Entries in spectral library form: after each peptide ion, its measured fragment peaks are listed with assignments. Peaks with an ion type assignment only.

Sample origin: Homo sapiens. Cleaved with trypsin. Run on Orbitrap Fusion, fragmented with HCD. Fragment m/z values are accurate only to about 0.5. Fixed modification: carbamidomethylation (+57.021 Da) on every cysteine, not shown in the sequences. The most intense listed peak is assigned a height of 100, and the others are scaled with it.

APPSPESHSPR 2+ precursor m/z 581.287
(141.20; 30) "a(2)+"
(169.13; 20) "b(2)+"
(272.25; 3) "y(2)+"
(353.34; 6) "b(4)+"
(359.17; 4) "y(3)+"
(405.17; 5) "y(7)++"
(448.81; 4) "y(8)++"
(497.42; 12) "y(9)++"
(546.01; 99) "y(10)++"
(572.21; 11) "p-H2O++"
(583.39; 4) "y(5)+"
(809.46; 22) "y(7)+"
(810.43; 12) "y(7)+ M+1"
(896.44; 16) "y(8)+"
(897.54; 6) "y(8)+ M+1"
(975.54; 4) "y(9)-H2O+"
(993.58; 100) "y(9)+"
(994.56; 55) "y(9)+ M+1"
Probability: 99%